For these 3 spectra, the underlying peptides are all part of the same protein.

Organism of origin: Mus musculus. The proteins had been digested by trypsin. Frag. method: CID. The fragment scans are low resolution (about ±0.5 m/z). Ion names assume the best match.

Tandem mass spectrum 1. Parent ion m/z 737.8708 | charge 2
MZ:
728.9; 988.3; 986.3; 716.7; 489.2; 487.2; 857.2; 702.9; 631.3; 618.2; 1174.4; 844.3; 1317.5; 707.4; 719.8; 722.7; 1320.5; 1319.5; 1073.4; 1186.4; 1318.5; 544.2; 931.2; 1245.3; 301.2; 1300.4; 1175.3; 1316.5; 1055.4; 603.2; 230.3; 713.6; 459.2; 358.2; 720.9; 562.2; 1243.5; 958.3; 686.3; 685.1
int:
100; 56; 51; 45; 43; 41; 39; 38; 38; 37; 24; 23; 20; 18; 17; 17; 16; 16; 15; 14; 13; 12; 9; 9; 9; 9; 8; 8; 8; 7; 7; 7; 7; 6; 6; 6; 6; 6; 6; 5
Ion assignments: 301.2 = b1 | 358.2 = b2 | 459.2 = a3 | 487.2 = b3 | 489.2 = y5 | 544.2 = b4 | 603.2 = a5 | 618.2 = y6 | 631.3 = b5 | 728.9 = precursor-H2O++ | 844.3 = y8 | 857.2 = b7 | 931.2 = y9 | 958.3 = a8 | 986.3 = b8 | 988.3 = y10 | 1055.4 = b9-H2O | 1073.4 = b9 | 1174.4 = y12 | 1175.3 = y12 isotope | 1186.4 = b10 | 1243.5 = b11 | 1300.4 = b12
Best candidate: [TMT6plex]-AGEGSPEESLGGR, 0.99

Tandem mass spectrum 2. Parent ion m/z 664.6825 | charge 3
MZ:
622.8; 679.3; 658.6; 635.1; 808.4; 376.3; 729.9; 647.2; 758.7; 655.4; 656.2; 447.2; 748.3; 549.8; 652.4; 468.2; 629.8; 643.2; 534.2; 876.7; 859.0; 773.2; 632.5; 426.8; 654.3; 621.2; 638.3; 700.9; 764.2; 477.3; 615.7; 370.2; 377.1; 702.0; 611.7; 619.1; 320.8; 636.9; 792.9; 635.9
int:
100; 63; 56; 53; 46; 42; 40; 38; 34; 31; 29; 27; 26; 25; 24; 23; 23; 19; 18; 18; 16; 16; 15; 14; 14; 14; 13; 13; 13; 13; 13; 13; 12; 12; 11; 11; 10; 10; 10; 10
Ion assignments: 320.8 = b4++ | 370.2 = b5++ | 426.8 = b6++ | 447.2 = y4 | 477.3 = b7++ | 534.2 = y5 | 549.8 = b8-H2O++ or y15+++ | 622.8 = b9++ | 635.1 = y6 | 658.6 = precursor-H2O+++ | 679.3 = b10++ | 729.9 = b11++ | 748.3 = y7 | 792.9 = b13-H2O++ | 859.0 = b14++
Best candidate: [TMT6plex]-DAHSVITYQITSGNTR, 0.99

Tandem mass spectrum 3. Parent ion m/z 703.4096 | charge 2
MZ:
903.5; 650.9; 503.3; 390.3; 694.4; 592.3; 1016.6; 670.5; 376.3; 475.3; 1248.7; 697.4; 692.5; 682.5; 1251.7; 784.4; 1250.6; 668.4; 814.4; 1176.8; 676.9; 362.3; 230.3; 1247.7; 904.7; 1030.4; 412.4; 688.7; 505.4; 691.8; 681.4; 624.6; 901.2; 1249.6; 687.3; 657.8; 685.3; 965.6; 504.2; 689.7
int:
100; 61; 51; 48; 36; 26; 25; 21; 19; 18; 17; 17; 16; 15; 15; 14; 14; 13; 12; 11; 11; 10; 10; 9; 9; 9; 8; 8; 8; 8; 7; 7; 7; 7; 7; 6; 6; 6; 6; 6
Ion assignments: 362.3 = a1 | 376.3 = y1 | 390.3 = b1 | 475.3 = a2 | 503.3 = b2 | 504.2 = b2 isotope | 505.4 = y2 | 592.3 = y3 | 687.3 = y4-H2O | 694.4 = precursor-H2O++ | 814.4 = b5 | 903.5 = y6 | 1016.6 = y7 | 1030.4 = b7
Best candidate: [TMT6plex]-C[Carbamidomethyl]LPTISEK[TMT6plex], 0.98

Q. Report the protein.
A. Cadherin EGF LAG seven-pass G-type receptor 2 (Celsr2, Q9R0M0).